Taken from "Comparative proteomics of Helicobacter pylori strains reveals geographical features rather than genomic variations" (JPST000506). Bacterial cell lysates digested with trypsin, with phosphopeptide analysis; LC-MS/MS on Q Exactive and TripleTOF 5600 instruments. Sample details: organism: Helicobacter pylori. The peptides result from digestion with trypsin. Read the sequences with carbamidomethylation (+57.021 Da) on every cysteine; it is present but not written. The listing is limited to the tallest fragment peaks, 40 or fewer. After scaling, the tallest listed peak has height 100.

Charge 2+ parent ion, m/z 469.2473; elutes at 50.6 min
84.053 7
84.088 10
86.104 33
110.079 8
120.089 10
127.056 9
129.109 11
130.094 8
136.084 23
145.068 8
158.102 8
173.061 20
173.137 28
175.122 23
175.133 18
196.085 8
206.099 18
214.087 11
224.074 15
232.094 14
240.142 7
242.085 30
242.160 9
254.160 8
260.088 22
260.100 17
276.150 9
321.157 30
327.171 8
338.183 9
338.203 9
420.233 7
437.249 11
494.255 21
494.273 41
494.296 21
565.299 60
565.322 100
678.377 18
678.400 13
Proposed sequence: DGSIAGVYR [99%]
Calculated mass: 936.4665 Da
Precursor mass error: +14.4 ppm
Explained intensity: 30%
Backbone bonds with an ion: 6 of 8
Neutral mass: 936.480 Da
Order not shown by the fragments: D1-S3
Ions assigned:
84.053 7 n/a
84.088 10 n/a
86.104 33 n/a
110.079 8 n/a
120.089 10 n/a
127.056 9 n/a
129.109 11 n/a
130.094 8 n/a
136.084 23 n/a
145.068 8 n/a
158.102 8 n/a
173.061 20 n/a
173.137 28 n/a
175.122 23 y1
175.133 18 n/a
196.085 8 n/a
206.099 18 n/a
214.087 11 n/a
224.074 15 n/a
232.094 14 a3
240.142 7 n/a
242.085 30 n/a
242.160 9 n/a
254.160 8 n/a
260.088 22 b3
260.100 17 n/a
276.150 9 n/a
321.157 30 y2-NH3
327.171 8 n/a
338.183 9 y2
338.203 9 n/a
420.233 7 n/a
437.249 11 y3
494.255 21 n/a
494.273 41 y4
494.296 21 n/a
565.299 60 y5
565.322 100 n/a
678.377 18 n/a
678.400 13 y6